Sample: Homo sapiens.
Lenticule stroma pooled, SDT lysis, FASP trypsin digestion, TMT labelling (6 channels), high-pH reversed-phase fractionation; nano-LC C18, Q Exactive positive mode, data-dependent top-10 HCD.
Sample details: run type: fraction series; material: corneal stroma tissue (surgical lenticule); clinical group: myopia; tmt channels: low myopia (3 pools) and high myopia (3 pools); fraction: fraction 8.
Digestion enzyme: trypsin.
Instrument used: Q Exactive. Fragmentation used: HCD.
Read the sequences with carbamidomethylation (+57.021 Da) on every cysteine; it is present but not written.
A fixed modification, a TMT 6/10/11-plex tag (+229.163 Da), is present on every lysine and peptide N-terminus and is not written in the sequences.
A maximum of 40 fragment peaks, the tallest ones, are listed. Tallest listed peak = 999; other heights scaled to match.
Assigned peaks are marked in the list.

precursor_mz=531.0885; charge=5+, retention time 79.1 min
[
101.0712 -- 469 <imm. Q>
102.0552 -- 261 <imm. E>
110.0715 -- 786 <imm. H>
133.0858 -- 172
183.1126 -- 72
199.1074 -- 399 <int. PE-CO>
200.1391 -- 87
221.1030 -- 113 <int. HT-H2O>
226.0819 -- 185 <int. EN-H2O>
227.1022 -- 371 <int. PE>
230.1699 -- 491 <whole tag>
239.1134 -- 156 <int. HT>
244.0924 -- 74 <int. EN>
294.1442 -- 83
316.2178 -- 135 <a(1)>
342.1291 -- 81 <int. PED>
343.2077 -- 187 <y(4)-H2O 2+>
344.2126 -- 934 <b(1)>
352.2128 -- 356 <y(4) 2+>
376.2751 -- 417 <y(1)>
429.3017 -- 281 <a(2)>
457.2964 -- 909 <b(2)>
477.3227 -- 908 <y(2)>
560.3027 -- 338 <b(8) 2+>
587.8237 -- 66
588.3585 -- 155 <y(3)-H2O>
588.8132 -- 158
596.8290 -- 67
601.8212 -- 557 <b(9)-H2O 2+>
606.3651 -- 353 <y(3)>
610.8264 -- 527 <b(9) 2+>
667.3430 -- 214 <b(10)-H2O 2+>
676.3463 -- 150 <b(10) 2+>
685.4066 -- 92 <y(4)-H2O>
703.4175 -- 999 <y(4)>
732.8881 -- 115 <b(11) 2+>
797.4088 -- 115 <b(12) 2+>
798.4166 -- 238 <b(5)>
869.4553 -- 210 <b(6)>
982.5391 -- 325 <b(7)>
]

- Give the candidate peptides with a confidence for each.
  NLPEDAIHTMIENLQPETK (99%)

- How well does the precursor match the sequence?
  theoretical_mz=531.0881; error=+0.7 ppm.